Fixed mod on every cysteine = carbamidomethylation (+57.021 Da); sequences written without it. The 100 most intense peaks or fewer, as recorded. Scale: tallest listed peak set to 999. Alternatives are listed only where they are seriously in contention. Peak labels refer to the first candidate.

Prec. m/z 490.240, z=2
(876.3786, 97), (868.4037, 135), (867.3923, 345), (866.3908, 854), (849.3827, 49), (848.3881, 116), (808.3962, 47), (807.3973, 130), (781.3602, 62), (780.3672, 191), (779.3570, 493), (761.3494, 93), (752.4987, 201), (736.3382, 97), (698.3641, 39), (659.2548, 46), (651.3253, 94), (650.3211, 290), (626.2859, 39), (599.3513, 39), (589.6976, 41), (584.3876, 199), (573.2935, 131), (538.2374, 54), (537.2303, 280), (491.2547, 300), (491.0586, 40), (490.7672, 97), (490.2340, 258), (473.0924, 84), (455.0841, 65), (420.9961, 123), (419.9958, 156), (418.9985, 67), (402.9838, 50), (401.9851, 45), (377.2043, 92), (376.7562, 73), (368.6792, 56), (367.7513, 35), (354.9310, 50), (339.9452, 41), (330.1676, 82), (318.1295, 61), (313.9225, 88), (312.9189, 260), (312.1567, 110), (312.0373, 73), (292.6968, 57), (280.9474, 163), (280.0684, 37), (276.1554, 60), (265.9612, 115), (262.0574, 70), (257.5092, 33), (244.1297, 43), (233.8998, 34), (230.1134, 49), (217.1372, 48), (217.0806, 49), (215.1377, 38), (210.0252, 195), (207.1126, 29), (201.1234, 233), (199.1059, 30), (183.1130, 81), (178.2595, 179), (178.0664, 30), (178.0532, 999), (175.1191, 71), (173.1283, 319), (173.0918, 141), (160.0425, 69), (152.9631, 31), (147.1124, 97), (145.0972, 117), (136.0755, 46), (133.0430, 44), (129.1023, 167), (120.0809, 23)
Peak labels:
y1	147.11
y2	276.16
y3	377.20
y4	537.23
y5	650.32
y6	779.36
y7	866.39
b2	201.12
b3	330.17
y1-H2O	129.10
y6-H2O	761.35
y7-H2O	848.39
b2-H2O	183.11
b3-H2O	312.16
a2	173.13
imm. C(cam)	133.04
y4 isotope	538.24
y5 isotope	651.33
y6 isotope	780.37
y7 isotope	867.39
Proposed peptides:
1) LSEICTEK	0.99
Molecular formula: C40H70N10O16S
Monoisotopic mass: 978.4692 Da
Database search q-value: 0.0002
Protein: E3 ubiquitin-protein ligase listerin (Ltn1, Q6A009)
Protein positions: 494-501
Taxon: Mus musculus
Order taken from the database: none

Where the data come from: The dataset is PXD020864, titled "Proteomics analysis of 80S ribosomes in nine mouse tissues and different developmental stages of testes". Taxonomy: Mus musculus. The study profiles the protein composition of 80S monosomes purified from nine adult mouse tissues to look for tissue-specific ribosome heterogeneity. It also profiles testes at 1, 2, 3 and 4 weeks after birth to follow ribosome composition during testis development. Recorded for this sample: material: liver; time: adult; extract: 80S ribosome (monosome) proteins. Proteolysis was carried out with trypsin. Instrument: Orbitrap Fusion Lumos, HCD.